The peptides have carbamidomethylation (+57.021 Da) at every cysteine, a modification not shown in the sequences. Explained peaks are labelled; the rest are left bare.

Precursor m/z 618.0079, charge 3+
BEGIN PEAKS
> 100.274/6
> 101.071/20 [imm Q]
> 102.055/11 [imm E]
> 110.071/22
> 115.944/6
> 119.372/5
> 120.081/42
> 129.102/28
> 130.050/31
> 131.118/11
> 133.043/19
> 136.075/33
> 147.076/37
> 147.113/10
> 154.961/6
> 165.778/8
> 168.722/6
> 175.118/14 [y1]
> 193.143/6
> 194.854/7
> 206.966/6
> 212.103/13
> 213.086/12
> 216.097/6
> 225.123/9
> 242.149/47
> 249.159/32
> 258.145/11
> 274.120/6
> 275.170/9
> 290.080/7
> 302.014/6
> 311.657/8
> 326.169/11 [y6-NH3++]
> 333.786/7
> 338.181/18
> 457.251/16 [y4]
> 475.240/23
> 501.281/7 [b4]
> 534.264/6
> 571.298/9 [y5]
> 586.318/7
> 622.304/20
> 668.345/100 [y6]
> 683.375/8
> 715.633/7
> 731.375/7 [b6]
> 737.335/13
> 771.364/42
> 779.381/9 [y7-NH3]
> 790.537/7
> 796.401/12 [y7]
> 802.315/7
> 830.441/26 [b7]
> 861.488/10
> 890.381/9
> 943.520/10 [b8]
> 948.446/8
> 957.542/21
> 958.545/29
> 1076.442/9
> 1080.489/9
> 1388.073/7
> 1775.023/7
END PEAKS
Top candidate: IMKQTEVLLQPNPNAR
Match probability: 99%
Modified residues: none
Chemical formula: C80H138N24O24S
Monoisotopic mass: 1851.0037 Da
Mass error: -1.0 ppm
Bonds covered: 9 of 15
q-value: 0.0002
Protein: Endophilin-B1 (SH3GLB1, Q9Y371)
Location: 59-74
Taxon: Homo sapiens
Measured neutral mass: 1851.002 Da
Residues whose order the peaks leave open: I1-Q4, T5-E6, P13-A15

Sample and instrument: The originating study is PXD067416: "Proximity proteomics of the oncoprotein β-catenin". Biological source: Homo sapiens. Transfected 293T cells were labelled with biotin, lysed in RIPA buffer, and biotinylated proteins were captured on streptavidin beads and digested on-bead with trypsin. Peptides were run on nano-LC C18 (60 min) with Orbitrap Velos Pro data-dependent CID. Sample conditions: strain: HEK293T; material: cells, streptavidin pull-down of biotinylated proteins; treatment: biotin; dose: 500 µM biotin; time: 3 h biotin labelling; medium: DMEM with 10% fetal bovine serum. The digesting enzyme was trypsin. Spectra were recorded on LTQ Orbitrap Velos using HCD fragmentation.